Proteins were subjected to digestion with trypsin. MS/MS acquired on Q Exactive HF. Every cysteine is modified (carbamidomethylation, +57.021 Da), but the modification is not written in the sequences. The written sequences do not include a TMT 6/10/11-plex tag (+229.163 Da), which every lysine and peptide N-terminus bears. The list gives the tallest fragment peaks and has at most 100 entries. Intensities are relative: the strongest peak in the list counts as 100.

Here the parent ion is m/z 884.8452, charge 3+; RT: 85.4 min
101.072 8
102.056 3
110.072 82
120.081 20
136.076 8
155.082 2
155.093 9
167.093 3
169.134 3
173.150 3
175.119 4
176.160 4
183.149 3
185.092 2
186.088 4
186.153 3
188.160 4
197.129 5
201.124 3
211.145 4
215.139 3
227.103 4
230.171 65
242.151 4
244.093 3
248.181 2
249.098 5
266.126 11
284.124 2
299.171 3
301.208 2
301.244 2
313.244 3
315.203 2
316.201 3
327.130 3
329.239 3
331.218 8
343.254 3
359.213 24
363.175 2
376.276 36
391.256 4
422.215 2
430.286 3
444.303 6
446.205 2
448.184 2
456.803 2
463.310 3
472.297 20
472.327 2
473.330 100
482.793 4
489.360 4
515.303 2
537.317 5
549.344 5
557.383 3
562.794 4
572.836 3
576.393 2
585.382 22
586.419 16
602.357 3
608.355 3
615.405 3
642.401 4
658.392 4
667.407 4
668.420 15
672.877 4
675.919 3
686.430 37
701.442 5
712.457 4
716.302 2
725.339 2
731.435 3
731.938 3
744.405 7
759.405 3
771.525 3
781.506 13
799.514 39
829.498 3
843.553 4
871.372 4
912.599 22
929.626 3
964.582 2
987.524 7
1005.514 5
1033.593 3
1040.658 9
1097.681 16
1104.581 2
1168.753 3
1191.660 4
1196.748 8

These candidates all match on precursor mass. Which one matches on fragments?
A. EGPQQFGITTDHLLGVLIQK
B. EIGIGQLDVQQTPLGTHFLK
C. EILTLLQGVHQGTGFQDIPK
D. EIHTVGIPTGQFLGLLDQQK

C, namely EILTLLQGVHQGTGFQDIPK. The matched b and y ions number 2 for A, 5 for B, 18 for C and 3 for D.

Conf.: 99%
Fragment matches: Q immonium (101.072) | E immonium (102.056) | H immonium (110.072) | F immonium (120.081) | internal IP-CO (183.149) | internal QG (186.088) | internal LT-H2O (197.129) | internal IP (211.145) | internal LT (215.139) | cleaved tag (230.171) | internal LQ (242.151) | internal QD (244.093) | internal HQ (266.126) | internal LQG (299.171) | a1 (331.218) | b1 (359.213) | y1 (376.276) | internal QGVH (422.215) | a2 (444.303) | internal GFQD (448.184) | b2 (472.297) | y2 (473.330) | a3 (557.383) | b3 (585.382) | y3 (586.419) | b10++ (667.407) | b4-H2O (668.420) | b4 (686.430) | y4 (701.442) | b11++ (731.435) | b11++ M+1 (731.938) | a5 (771.525) | b5-H2O (781.506) | b5 (799.514) | y5 (829.498) | b6 (912.599) | y7 (1033.593) | b7 (1040.658) | b8 (1097.681) | a9 (1168.753) | y9 (1191.660) | b9 (1196.748)